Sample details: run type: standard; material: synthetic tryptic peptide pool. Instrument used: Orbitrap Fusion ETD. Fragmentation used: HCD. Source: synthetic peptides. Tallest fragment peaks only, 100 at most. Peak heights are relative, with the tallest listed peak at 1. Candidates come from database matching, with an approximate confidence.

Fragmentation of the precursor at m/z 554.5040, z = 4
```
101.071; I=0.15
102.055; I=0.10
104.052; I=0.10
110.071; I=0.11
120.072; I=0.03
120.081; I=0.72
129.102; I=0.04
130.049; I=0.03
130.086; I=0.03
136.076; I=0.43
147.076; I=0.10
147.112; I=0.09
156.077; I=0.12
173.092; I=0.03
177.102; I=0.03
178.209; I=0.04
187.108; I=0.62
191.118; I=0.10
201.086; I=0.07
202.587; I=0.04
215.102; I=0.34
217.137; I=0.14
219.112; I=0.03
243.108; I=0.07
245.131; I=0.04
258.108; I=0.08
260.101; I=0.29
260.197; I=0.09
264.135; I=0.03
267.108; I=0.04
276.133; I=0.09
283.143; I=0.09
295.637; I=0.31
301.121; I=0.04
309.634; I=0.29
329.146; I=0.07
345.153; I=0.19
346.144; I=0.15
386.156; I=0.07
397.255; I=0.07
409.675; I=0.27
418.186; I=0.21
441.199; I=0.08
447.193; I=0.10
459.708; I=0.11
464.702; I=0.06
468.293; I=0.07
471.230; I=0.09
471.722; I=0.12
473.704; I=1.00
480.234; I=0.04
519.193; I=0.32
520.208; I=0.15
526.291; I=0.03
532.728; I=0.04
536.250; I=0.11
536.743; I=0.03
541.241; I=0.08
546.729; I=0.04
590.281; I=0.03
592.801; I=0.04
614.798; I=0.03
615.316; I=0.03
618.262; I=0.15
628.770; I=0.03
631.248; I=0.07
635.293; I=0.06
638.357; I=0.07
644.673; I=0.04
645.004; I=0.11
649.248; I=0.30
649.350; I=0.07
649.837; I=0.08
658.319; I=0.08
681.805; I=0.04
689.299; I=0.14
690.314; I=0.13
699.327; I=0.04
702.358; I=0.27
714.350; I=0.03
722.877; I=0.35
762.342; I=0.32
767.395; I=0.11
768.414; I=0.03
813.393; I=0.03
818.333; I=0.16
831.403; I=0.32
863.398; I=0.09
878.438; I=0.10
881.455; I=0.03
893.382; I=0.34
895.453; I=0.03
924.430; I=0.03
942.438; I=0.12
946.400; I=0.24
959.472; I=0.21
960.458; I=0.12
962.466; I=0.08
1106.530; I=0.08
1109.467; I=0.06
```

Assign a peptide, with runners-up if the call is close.
EHHDVAEQYFQESM[Oxidation]AHLK, 95%; else HEHDVAEQYFQESM[Oxidation]AHLK, 5%
The order of two neighbouring residues is in doubt.

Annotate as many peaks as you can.
b8++ (473.704) | immonium F (120.081) | int. DV-CO (187.108) | immonium Y (136.076) | int. DV (215.102) | b4+ (519.193) | y7+ (831.403) | b4++ (260.101) | b5++ (309.634) | b7++ (409.675) | y6+ (702.358) | b8+ (946.400) | b6++ (345.153) | b7+ (818.333) | immonium Q (101.071) | b5+ (618.262) | b6+ (689.299) | b6+ iso1 (690.314) | y8-NH3++ (471.722) | y8-NH3+ (942.438) | y7-CH4SO+ (767.395) | immonium H (110.071) | a1+ (102.055) | immonium M (104.052) | y1+ (147.112) | y8-H2O++ (471.230) | int. FQ (276.133) | y2+ (260.197) | int. EQ (258.108) | y9+ (1106.530) | y4+ (468.293) | b3-H2O+ (386.156) | int. AEQ (329.146) | y6-CH4SO+ (638.357) | int. AE (201.086) | y3+ (397.255) | y10++ (635.293) | b9+ (1109.467) | b8-H2O++ (464.702) | b2+ (267.108) | b3++ (202.587) | b9-NH3++ (546.729) | y11++ (699.327) | y1-H2O+ (129.102) | y8++ (480.234) | y8-CH4SO+ (895.453) | y1-NH3+ (130.086) | int. AE-CO (173.092) | y7-H2O+ (813.393) | b10++ (628.770)

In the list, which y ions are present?
y1, y2, y3, y4, y6, y7, y8, y9, y10 and y11.

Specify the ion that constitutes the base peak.
m/z 473.704: b8++, the first 8 residues (EHHDVAEQ), charge 2+.